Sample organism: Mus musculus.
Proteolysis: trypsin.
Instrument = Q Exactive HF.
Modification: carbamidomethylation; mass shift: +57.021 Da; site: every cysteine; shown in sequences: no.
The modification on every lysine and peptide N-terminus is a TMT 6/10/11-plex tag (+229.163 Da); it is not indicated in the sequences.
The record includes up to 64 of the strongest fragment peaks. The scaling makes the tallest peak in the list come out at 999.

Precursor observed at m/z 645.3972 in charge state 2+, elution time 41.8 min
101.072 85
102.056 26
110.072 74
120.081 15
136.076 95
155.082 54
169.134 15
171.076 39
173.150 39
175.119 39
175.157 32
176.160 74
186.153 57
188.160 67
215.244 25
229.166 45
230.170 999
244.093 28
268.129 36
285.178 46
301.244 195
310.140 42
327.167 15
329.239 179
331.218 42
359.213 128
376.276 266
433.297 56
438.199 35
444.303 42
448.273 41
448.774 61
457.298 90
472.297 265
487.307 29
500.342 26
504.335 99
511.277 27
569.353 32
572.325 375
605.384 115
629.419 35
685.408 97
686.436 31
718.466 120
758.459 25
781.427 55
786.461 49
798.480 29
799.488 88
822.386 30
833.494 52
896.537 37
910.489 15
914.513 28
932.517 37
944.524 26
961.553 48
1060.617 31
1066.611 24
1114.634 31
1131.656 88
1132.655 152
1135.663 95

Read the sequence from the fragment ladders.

Neutral precursor mass: 1288.780 Da, from m/z 645.3972 at charge 2+.

y series | from C-terminus | start H2O + H+ (19.018):
y1 376.276: +357.258 = K(+229.16)
y2 504.335: +128.059 = Q
y3 605.384: +101.049 = T
y4 718.466: +113.082 = L/I
y5 833.494: +115.028 = D
y6 961.553: +128.059 = Q
From the last y ion to the intact peptide (MH+): 328.23 = V with the terminal +229.16

Reading the b ions from the N-terminus, with a proton (1.007) as the start:
b1 329.239: +328.232 = V with the terminal +229.16
b2 457.298: +128.059 = Q
b3 572.325: +115.027 = D
b4 685.408: +113.083 = L/I
b5 786.461: +101.053 = T
b6 914.513: +128.052 = Q
Spacing between the final b ion and MH+ minus water: 357.26 = K(+229.16)

Matched to VQDLTQK, 1288.776 Da calc. Note that the steps do not separate L from I.

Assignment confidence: 0.98
Peak assignments:
101.07 Imm-Q
230.17 intact tag
301.24 a1
329.24 b1
376.28 y1
457.30 b2
487.31 y2-NH3
504.34 y2
572.33 b3
605.38 y3
685.41 b4
718.47 y4
758.46 a5
786.46 b5
833.49 y5
914.51 b6
944.52 y6-NH3
961.55 y6